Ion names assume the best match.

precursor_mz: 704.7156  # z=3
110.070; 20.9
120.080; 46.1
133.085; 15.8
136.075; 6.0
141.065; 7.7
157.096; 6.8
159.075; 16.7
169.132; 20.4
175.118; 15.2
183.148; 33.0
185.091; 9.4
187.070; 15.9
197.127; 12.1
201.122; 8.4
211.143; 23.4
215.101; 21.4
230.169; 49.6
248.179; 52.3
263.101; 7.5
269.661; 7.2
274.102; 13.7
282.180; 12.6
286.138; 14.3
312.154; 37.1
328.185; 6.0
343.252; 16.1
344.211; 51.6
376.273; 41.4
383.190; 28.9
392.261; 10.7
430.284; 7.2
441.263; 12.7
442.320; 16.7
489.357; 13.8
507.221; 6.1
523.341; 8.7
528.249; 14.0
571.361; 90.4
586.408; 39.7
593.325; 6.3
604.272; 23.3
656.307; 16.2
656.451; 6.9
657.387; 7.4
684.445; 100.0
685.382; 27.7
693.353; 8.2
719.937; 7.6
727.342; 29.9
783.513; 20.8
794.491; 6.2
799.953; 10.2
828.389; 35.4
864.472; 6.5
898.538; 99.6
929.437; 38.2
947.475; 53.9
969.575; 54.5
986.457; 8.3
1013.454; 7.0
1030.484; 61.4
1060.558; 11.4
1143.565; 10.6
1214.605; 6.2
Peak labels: 175.118 [y1] | 528.249 [y4] | 656.307 [y5] | 727.342 [y6] | 828.389 [y7] | 929.437 [y8] | 1030.484 [y9] | 1143.565 [y10] | 1214.605 [y11] | 343.252 [b1] | 442.320 [b2] | 571.361 [b3] | 684.445 [b4] | 783.513 [b5] | 898.538 [b6] | 969.575 [b7] | 1013.454 [y9-NH3] | 656.451 [a4] | 159.075 [int. DA-CO] | 187.070 [int. DA] | 215.101 [int. VD] | 286.138 [int. VDA] | 328.185 [int. IVD] | 110.070 [imm H] | 230.169 [whole tag]
Potential peptides:
1) (tmt)-IVEIVDAITTTAQSHQ(deam)R (confidence 95%)
Elemental formula: C88[13C]4H155N24[15N]O31; Matched intensity: 52%; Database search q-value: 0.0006; Measured neutral mass: 2111.125 Da; Stretches of unproven order: S14-Q16

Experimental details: Proteins were cut into peptides with trypsin. Frag. method: HCD.